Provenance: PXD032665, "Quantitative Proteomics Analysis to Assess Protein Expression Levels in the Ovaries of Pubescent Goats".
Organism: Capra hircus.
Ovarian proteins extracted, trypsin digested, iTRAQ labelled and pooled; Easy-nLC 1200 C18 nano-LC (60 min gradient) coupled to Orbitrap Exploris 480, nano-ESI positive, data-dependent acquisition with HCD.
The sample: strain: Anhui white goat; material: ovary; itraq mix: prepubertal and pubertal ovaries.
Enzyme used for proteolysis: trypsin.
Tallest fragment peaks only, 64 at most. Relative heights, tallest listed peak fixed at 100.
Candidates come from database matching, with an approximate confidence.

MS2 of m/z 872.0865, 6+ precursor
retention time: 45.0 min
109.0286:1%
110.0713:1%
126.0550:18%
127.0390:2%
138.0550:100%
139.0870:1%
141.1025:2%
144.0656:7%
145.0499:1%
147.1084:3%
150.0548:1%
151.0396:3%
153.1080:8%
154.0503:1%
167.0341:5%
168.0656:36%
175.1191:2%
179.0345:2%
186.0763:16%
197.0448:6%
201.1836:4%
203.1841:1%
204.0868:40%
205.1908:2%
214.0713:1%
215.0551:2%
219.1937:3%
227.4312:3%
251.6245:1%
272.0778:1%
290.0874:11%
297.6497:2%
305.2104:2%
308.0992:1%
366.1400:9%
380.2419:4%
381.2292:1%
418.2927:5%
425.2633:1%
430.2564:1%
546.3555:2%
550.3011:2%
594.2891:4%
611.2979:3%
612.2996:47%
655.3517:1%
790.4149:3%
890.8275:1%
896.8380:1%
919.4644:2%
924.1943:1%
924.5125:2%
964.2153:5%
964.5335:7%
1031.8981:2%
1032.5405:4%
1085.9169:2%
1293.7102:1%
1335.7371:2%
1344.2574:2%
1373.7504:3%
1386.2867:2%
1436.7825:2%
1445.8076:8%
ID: (itraq8)-IQEDEILLDK(itraq8)NITEHIR, glycosylated (about 2540 Da of glycan, composition uncertain) [90%]
Ions assigned:
ion	m/z
H immonium	110.0713
HexNAc fragment oxonium	138.0550
HexNAc fragment oxonium	144.0656
HexNAc-2H2O oxonium	168.0656
y(1)	175.1191
HexNAc-H2O oxonium	186.0763
HexNAc oxonium	204.0868
tag ion	305.2104
HexHexNAc oxonium	366.1400
b(1)	418.2927
y(3)	425.2633
b(2)	546.3555
y(5)	655.3517
b(4)	790.4149
b(5)	919.4644
Y1^3+	964.2153
Y2^3+	1031.8981
b(6)	1032.5405
Y3^3+	1085.9169
Y0^2+	1344.2574
b(9)	1373.7504
Y1^2+	1445.8076